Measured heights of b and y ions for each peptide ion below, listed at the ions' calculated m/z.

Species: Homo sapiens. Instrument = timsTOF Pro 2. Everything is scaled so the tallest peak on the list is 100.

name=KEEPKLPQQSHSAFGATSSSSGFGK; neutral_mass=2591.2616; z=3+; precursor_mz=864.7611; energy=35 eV
mass	int	Annotation
387.187	21	b3+
695.360	68	b12++
730.878	98	b13++
804.412	100	b14++
868.442	68	b16++
934.432	66	y19++
1132.527	68	y12+

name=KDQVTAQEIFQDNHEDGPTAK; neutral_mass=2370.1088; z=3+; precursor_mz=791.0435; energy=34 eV
mass	int	Annotation
372.188	46	b3+
416.250	33	y4+
427.704	43	y8++
450.725	80	b8++
471.256	29	b4+
473.272	93	y5+
484.725	62	y9++
542.239	25	y10++
572.304	41	b5+
588.299	34	y6+
606.268	37	y11++
643.341	65	b6+
644.830	52	b11++
679.802	50	y12++
702.344	38	b12++
717.341	46	y7+
736.344	95	y13++
771.400	23	b7+
800.866	35	y14++
827.895	81	b14++
854.400	16	y8+
864.895	56	y15++
892.416	21	b15++
900.413	67	y16++
900.442	43	b8+
949.929	32	b16++
950.937	100	y17++
968.443	28	y9+
978.440	55	b17++
1000.471	55	y18++
1013.526	21	b9+
1064.501	16	y19++
1077.490	50	b19++
1083.470	32	y10+
1113.009	51	b20++
1122.014	49	y20++
1160.595	22	b10+
1211.529	27	y11+
1288.653	12	b11+
1358.597	29	y12+
1403.680	6	b12+
1471.681	47	y13+

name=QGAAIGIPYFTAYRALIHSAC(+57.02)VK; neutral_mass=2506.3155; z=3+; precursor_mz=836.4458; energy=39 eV
mass	int	Annotation
246.181	71	y2+
257.124	66	b3+
328.162	21	b4+
441.246	55	b5+
564.281	38	y5+
611.351	38	b7+
659.358	48	y11++
694.877	70	y12++
701.340	48	y6+
927.508	48	y8+
948.993	64	y16++
972.528	25	b18++
998.545	61	y9+
1005.535	45	y17++
1016.044	50	b19++
1018.536	36	b10+
1034.046	100	y18++
1051.563	24	b20++
1090.588	40	y19++
1126.106	27	y20++
1161.625	57	y21++
1190.136	21	y22++
1489.794	32	y13+

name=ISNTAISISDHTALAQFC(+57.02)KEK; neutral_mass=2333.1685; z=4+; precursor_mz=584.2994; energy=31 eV
mass	int	Annotation
276.155	57	y2+
512.268	47	y8++
564.281	53	y4+
570.288	78	b11++
656.331	49	b13++
666.840	100	y11++
687.367	57	b7+
711.349	51	y5+
767.870	87	y13++
812.420	62	b16++
824.412	49	y14++
839.408	47	y6+
867.928	73	y15++
885.955	31	b17++
887.483	32	b9+
910.445	57	y7+
924.470	51	y16++
959.988	70	y17++
1010.512	37	y18++
1023.529	90	y8+
1094.566	34	y9+
1139.569	67	b11+
1534.732	63	y13+

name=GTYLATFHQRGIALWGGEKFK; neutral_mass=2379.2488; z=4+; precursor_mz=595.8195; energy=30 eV
mass	int	Annotation
294.181	43	y2+
322.140	51	b3+
333.184	96	y6++
422.276	18	y3+
426.224	40	y7++
435.224	24	b4+
506.261	33	b5+
518.285	43	y9++
551.319	59	y4+
608.340	76	y5+
665.362	100	y6+
673.354	24	b12++
681.388	54	y12++
708.873	64	b13++
745.417	54	y13++
765.415	44	b14++
813.947	66	y14++
851.441	48	y7+
886.965	70	b16++
887.481	67	y15++
891.436	37	b8+
938.005	39	y16++
964.525	42	y8+
973.523	62	y17++
979.997	57	b18++
1030.065	70	y18++
1035.562	25	y9+

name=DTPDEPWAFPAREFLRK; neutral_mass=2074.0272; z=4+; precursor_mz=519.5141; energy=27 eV
mass	int	Annotation
508.804	52	y8++
563.366	37	y4+
582.338	100	y9++
617.856	67	y10++
692.320	56	b12++
710.896	69	y11++
759.422	51	y12++
912.373	26	b8+

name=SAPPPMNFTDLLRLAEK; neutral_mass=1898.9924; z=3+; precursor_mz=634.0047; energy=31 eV
mass	int	Annotation
460.277	55	y4+
603.348	72	y10++
660.370	89	y11++
774.416	64	y13++
822.943	73	y14++
842.546	100	y7+
871.469	59	y15++
957.573	46	y8+